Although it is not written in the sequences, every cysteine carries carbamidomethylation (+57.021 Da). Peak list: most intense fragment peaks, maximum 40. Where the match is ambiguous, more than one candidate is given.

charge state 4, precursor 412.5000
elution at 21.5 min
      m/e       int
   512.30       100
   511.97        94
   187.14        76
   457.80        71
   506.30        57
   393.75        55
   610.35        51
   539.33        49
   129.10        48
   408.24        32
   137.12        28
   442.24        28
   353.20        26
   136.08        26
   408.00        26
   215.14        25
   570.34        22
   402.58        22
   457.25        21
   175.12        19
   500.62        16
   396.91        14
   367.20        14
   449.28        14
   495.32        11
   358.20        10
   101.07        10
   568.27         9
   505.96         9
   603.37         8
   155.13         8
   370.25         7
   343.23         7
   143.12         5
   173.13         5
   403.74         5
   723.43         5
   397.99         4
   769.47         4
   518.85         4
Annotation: y1 +R (175.12) | y5++ (343.23) | y6++ +T (393.75) | y7++ +K (457.80) | y8++ +Y (539.33) | y9++ +K (603.37) | y9+++ (402.58) | y12+++ +GRD (511.97) | b4 (442.24) | b5 +K (570.34) | b6++ +Y (367.20) | y6-NH3 (769.47) | y7-NH3++ (449.28) | b6-H2O++ (358.20) | a2 (143.12) | precursor-H2O++++ (408.00) | precursor-NH3++++ (408.24) | internal-TL-CO (187.14) | internal-TL (215.14) | internal-GRDK (457.25) | internal-YKTL (506.30) | Imm-Q (101.07) | Imm-Y (136.08) | y12+++ M+1 (512.30)
Peptide candidates:
* LGRDKYKTLRQIR, 99%
Modifications: none
Elemental formula: C72H127N25O19
Calculated mass: 1645.9740 Da
Source protein: Moesin (MSN, P26038)
Taxon: Homo sapiens
Precursor neutral mass: 1645.971 Da
Residues whose order the peaks leave open: G2-D4, L9-I12

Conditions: The sample was prepared from Homo sapiens. SILAC-labelled cell lysates mixed, limited proteolysis with proteinase K followed by trypsin (double digestion) or trypsin only (single digestion); bottom-up LC-MS/MS on a Q Exactive, three technical injections per biological replicate. Sample details: material: cell lysate; method: SILAC, Q Exactive; silac pair: MCF-10A vs MCF-7. Cleavage enzyme: trypsin. Fragmentation mode: HCD.